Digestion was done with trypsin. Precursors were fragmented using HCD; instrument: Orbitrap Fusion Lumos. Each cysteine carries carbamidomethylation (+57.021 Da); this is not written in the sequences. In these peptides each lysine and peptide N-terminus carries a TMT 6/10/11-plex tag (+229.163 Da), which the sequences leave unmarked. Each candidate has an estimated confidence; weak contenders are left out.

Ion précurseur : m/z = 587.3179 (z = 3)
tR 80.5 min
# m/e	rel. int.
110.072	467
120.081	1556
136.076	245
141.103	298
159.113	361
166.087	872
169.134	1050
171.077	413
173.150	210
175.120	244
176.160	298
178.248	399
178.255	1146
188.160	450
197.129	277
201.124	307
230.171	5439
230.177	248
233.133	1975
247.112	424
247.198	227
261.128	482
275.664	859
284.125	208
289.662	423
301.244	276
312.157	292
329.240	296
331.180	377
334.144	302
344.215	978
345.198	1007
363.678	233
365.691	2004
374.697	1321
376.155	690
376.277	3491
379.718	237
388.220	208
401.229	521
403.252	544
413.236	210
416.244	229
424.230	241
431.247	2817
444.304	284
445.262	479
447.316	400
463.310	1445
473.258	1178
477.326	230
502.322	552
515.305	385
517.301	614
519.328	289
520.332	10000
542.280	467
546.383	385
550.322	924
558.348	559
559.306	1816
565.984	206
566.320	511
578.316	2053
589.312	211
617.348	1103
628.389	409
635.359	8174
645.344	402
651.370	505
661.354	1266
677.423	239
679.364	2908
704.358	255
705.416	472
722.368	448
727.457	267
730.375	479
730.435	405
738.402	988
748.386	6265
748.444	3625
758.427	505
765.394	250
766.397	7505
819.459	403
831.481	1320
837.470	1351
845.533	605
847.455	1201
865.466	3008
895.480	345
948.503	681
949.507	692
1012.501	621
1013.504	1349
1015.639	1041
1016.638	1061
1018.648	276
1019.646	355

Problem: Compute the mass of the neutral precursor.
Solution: That works out to 1758.932 Da: (m/z − 1.00728) × 3.

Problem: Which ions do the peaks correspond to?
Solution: [(376.277, "y1"), (463.310, "y2"), (520.332, "y3"), (635.359, "y4"), (748.444, "y5"), (895.480, "y6"), (344.215, "b1"), (431.247, "b2"), (578.316, "b3"), (679.364, "b4"), (766.397, "b5"), (865.466, "b6"), (1012.501, "b7"), (502.322, "y3-18"), (617.348, "y4-18"), (730.435, "y5-18"), (831.481, "y6-64"), (413.236, "b2-18"), (661.354, "b4-18"), (748.386, "b5-18"), (847.455, "b6-18"), (948.503, "b7-64"), (403.252, "a2"), (550.322, "a3"), (651.370, "a4"), (738.402, "a5"), (837.470, "a6"), (565.984, "parent-64^3"), (233.133, "M(ox)I-28 internal"), (247.112, "VM(ox) internal"), (261.128, "M(ox)I internal"), (334.144, "SVM(ox) internal"), (376.155, "M(ox)ID internal"), (120.081, "imm(F)"), (230.171, "whole tag"), (949.507, "b7-64 13C")]

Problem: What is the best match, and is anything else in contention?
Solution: NSFTSVM(ox)IDGSK (very high)